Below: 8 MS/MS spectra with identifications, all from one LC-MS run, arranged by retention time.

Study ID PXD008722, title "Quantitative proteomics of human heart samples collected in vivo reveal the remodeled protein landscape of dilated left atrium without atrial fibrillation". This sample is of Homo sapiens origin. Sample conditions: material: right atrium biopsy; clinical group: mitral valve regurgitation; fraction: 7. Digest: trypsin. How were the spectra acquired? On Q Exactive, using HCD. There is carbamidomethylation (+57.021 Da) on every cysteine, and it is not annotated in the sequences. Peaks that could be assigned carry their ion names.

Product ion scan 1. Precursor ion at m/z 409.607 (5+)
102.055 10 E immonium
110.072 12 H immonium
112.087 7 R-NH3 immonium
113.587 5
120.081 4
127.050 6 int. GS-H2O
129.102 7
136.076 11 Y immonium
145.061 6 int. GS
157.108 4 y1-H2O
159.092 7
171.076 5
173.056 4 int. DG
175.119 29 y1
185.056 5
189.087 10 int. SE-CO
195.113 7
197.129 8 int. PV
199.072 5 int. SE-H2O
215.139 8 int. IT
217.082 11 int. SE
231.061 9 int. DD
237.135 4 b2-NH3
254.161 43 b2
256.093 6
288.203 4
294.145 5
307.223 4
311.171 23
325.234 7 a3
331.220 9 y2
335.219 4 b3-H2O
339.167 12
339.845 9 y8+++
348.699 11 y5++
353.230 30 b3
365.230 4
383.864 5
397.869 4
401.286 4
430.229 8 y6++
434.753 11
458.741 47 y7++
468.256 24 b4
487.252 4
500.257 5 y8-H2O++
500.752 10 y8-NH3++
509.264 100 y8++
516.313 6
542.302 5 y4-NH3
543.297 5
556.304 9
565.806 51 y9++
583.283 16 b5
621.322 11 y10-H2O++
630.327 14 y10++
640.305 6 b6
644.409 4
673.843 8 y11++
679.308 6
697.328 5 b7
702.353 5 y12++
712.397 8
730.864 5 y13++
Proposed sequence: RPVDDGGSEITGYHVERR with an M+1 precursor (confident)
Chemical formula: C85H135N29O30
Share of listed intensity explained: 78%
Measured neutral mass: 2042.999 Da (M+1 peak)
Order not shown by the fragments: R1-P2, H14-E16

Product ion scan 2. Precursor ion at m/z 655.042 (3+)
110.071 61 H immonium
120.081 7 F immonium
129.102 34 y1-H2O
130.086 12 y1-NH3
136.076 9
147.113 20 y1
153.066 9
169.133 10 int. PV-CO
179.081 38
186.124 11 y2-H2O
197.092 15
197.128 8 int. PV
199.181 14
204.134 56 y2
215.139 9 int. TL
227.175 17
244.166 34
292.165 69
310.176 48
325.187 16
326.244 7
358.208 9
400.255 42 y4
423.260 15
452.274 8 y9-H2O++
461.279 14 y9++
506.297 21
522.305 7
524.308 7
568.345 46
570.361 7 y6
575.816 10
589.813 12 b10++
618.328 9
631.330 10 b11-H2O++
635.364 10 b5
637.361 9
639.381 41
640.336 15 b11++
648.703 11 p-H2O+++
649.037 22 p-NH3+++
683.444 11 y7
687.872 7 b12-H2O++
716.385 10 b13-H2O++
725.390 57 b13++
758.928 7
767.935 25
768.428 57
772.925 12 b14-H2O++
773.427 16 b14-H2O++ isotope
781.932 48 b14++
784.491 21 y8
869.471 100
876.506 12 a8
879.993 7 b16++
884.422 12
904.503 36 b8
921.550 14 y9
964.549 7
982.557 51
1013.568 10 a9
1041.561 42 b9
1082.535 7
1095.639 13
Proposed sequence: FRFALPTAHHTLGLPVGK with an M+1 precursor (confident)
Chemical formula: C93H144N26O21
Share of listed intensity explained: 48%
Measured neutral mass: 1962.104 Da (M+1 peak)
Order not shown by the fragments: F1-L5, P6-A8, P15-V16

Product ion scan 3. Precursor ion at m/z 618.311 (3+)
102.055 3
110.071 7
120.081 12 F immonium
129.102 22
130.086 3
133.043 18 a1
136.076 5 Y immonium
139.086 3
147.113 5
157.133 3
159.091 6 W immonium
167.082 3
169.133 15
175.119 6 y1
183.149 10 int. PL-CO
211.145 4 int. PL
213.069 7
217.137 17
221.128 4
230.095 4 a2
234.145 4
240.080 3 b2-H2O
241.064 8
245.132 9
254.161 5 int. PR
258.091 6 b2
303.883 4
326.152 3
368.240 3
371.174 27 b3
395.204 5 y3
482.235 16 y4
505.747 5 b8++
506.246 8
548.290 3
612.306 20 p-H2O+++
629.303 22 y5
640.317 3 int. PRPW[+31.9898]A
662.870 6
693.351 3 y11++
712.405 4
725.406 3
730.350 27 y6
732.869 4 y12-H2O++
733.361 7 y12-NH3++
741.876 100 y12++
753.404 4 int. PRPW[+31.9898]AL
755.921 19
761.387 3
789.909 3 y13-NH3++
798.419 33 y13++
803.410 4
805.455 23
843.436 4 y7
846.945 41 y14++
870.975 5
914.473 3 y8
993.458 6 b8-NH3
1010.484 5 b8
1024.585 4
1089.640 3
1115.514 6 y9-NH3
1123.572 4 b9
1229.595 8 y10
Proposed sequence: CPLPRPW[+31.9898]ALTFSYGR (probable)
Chemical formula: C85H125N23O22S
Share of listed intensity explained: 68%
Measured neutral mass: 1851.911 Da
Order not shown by the fragments: P6-W7, Y13-G14

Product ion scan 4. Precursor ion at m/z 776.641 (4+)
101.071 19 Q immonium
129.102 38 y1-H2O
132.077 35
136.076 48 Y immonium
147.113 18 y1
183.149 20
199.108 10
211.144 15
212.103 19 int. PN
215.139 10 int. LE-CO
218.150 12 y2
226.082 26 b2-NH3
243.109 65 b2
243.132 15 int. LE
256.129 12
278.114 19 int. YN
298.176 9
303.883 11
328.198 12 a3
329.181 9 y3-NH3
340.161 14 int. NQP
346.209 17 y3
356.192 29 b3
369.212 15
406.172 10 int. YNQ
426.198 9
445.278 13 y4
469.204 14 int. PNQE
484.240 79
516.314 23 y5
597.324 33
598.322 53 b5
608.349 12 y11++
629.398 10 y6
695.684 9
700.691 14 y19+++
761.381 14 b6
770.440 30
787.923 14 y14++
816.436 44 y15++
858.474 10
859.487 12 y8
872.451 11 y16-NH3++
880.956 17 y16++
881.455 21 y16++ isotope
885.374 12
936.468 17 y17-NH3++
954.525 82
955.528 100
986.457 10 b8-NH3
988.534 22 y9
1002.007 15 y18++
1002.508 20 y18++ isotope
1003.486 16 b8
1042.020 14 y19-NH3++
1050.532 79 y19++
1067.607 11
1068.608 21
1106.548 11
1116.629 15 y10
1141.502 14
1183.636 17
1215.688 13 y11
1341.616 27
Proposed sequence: NQLEIYNQPNQEGPFDVKETEIAVQAK with an M+1 precursor (confident)
Chemical formula: C136H212N36O47
Share of listed intensity explained: 60%
Measured neutral mass: 3102.535 Da (M+1 peak)
Order not shown by the fragments: N1-Q2, E4-I5, N7-Q8, N10-Q11, P14-D16, T20-E21

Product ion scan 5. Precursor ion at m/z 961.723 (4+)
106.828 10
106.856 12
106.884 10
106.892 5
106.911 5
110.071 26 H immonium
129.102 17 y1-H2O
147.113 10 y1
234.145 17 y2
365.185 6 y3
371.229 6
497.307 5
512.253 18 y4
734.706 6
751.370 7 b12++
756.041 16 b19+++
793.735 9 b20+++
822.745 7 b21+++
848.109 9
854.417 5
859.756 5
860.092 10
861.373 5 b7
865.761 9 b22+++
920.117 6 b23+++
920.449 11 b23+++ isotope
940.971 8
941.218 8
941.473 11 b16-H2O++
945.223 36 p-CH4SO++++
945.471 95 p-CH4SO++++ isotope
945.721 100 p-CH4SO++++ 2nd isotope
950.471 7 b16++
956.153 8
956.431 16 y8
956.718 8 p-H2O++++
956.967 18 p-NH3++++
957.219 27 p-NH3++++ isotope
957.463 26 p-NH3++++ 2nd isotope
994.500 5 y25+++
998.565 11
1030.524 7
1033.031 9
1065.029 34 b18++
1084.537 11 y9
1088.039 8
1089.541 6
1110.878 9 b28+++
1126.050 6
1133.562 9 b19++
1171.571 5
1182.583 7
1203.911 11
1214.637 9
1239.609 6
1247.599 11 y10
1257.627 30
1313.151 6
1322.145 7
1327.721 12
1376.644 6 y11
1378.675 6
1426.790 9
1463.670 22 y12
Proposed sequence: IM[+15.9949]AEREDEELLRPVTTTQHLSEYKSELDFMSK with an M+2 precursor (probable)
Chemical formula: C165H265N43O58S2
Share of listed intensity explained: 70%
Measured neutral mass: 3842.863 Da (M+2 peak)
Order not shown by the fragments: I1-D7, E8-R12, P13-T16, T17-Q18, S25-D28

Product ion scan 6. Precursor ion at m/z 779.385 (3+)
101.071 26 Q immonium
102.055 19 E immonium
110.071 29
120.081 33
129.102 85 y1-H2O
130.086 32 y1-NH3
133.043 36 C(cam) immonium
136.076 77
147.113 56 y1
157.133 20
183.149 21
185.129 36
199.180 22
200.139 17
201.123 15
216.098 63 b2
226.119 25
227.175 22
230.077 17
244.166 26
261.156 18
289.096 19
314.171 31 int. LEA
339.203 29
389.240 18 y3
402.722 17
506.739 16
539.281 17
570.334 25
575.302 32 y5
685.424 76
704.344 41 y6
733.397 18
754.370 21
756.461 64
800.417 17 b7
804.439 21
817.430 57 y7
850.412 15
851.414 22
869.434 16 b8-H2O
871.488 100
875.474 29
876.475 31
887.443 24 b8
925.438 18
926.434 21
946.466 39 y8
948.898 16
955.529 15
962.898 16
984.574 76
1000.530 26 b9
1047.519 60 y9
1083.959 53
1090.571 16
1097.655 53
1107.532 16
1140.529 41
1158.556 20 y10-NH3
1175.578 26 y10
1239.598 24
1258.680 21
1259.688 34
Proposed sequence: TNLDKDLSLCQTELEADLEK with an M+1 precursor (confident)
Chemical formula: C97H163N25O39S
Share of listed intensity explained: 35%
Measured neutral mass: 2335.133 Da (M+1 peak)
Order not shown by the fragments: T1-N2, L3-L7, A16-D17, L18-E19

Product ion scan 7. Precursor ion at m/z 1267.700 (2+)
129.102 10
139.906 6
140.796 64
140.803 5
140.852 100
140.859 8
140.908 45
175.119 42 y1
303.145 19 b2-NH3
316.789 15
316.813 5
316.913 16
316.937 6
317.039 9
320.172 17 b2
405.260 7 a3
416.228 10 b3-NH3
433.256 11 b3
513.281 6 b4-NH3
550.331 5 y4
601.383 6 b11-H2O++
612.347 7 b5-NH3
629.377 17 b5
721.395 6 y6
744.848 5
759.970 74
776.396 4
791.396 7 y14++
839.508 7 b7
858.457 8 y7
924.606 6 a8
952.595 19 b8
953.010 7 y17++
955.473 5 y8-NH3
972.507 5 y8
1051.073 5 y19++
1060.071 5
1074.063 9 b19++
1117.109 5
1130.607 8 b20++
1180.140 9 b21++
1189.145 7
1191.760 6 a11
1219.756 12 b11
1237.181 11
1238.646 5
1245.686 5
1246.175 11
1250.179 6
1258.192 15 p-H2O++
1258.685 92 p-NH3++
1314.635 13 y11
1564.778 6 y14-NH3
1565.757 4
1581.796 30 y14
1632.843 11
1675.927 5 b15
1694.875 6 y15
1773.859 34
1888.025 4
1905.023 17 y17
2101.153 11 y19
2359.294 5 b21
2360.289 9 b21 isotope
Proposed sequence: YRIPVPILPGLPMNNHGNYIVR with an M+1 precursor (confident)
Chemical formula: C117H185N33O28S
Share of listed intensity explained: 50%
Measured neutral mass: 2533.385 Da (M+1 peak)
Order not shown by the fragments: Y1-R2, P4-V5, P6-I7, P9-L11, P12-N14, G17-N18

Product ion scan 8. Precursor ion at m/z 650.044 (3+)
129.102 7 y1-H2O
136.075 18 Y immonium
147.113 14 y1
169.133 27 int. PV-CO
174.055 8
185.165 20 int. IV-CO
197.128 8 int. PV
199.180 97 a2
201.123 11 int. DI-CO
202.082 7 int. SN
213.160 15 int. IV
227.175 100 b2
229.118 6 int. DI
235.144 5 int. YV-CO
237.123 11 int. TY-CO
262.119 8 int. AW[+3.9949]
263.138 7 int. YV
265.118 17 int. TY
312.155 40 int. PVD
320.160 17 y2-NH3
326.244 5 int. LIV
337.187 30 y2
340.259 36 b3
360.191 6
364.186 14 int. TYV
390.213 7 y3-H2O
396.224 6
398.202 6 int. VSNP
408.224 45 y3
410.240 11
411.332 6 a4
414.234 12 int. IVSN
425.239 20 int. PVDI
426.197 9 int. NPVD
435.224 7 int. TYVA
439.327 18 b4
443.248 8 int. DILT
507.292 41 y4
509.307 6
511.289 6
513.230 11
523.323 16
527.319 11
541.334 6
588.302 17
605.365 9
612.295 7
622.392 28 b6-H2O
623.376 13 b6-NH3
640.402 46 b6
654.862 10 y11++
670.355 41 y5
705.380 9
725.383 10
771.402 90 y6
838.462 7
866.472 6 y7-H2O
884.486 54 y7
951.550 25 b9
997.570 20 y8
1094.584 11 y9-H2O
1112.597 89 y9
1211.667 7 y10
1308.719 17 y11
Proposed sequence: LLIVSNPVDILTYVAW[+3.9949]K (probable)
Chemical formula: C93H150N20O25
Share of listed intensity explained: 89%
Measured neutral mass: 1947.110 Da
Order not shown by the fragments: S5-N6